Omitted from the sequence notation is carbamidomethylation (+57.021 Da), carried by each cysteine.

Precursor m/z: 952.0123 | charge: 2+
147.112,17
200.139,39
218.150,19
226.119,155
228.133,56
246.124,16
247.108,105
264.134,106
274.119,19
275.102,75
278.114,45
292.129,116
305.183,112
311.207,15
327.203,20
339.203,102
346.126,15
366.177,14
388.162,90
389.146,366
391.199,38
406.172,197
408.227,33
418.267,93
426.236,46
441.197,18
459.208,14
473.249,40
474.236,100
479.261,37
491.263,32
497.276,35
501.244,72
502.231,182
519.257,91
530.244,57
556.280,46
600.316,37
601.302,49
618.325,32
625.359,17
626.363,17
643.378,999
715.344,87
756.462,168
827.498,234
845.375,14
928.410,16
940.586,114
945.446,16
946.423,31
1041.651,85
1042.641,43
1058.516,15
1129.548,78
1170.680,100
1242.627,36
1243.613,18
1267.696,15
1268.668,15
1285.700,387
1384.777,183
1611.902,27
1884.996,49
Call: QYNLVDETIALPQISAK, 99%
Mods: none; Chemical formula: C85H139N21O28; Precursor mass error: +0.1 ppm; Matched intensity: 87%; Bond coverage: 13 of 16; Protein: Beta-galactosidase (LOC113504558, A0A7E5WQU6); Residues: 437-453; Organism: Trichoplusia ni; Residues whose order the peaks leave open: Q1-Y2, E7-T8, P12-Q13
Fragment matches:
* 147.112 = y1
* 200.139 = y2-H2O
* 218.150 = y2
* 226.119 = PQ internal
* 228.133 = NL internal
* 264.134 = a2
* 274.119 = b2-H2O
* 275.102 = b2-NH3
* 278.114 = YN internal
* 292.129 = b2
* 305.183 = y3
* 327.203 = NLV internal
* 339.203 = LPQ internal
* 346.126 = DET internal
* 388.162 = b3-H2O
* 389.146 = b3-NH3
* 391.199 = YNL internal
* 406.172 = b3
* 418.267 = y4
* 426.236 = PQIS internal
* 459.208 = DETI internal
* 491.263 = a4
* 497.276 = PQISA internal
* 501.244 = b4-H2O
* 502.231 = b4-NH3
* 519.257 = b4
* 600.316 = b5-H2O
* 601.302 = b5-NH3
* 618.325 = b5
* 625.359 = y6-H2O
* 643.378 = y6
* 715.344 = b6-H2O
* 756.462 = y7
* 827.498 = y8
* 845.375 = b7-NH3
* 940.586 = y9
* 946.423 = b8-NH3
* 1058.516 = b9-H2O
* 1129.548 = b10-H2O
* 1170.680 = y11
* 1242.627 = b11-H2O
* 1243.613 = b11-NH3
* 1267.696 = y12-H2O
* 1268.668 = y12-NH3
* 1285.700 = y12
* 1384.777 = y13
* 1611.902 = y15

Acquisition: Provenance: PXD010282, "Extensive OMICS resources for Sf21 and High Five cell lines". The study's record names Spodoptera frugiperda and Trichoplusia ni. Sample details: strain: High Five; material: cells; extract: tryptic peptides, high pH reversed-phase prefractionated; method: MaxQuant Andromeda peak list, HCD FTMS. Proteolysis was carried out with trypsin. Fragment m/z values are singly charged equivalents where a charge could be assigned, and as recorded otherwise.